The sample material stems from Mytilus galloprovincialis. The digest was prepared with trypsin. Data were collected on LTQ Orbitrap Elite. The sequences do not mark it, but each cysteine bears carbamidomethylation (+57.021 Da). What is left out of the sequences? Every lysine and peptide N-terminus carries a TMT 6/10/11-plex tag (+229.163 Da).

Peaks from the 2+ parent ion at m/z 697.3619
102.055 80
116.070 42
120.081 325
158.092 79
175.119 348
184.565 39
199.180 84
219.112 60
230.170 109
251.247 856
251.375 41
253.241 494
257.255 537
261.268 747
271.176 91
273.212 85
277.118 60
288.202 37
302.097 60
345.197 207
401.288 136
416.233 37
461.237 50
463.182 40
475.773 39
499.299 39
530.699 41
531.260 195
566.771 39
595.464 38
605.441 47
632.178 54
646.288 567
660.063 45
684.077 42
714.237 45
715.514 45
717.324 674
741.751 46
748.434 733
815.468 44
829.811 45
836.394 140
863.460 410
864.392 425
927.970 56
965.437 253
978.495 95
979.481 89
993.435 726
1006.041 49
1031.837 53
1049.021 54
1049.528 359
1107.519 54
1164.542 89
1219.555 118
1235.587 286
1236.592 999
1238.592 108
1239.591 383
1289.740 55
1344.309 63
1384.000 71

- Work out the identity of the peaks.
  y6 748.434
b7 993.435
b5 717.324
b4 646.288
b6 864.392
y7 863.460
y9 1049.528
y1 175.119
imm(F) 120.081
a7 965.437
b1 345.197
b3 531.260
a6 836.394
y3 401.288
cleaved tag 230.170
y8 978.495
y2-17 271.176
imm(E) 102.055
y1-17 158.092
int FE 277.118
int ADD 302.097
int AF 219.112
int AFEL 461.237
int DAFE 463.182
y2 288.202
b2 416.233

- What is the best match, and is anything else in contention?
  DADDAFELIR, 99%

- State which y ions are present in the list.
  y1, y2, y3, y6, y7, y8 and y9.

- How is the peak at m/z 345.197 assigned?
  m/z 345.197 is labelled b1, which refers to the first residue (D), charge 1+.

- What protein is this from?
  Valacyclovir hydrolase (MGAL_10B057129, A0A8B6FH65), residues 160 to 169.

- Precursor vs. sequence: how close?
  The theoretical m/z is 697.3617, which gives an error of +0.3 ppm.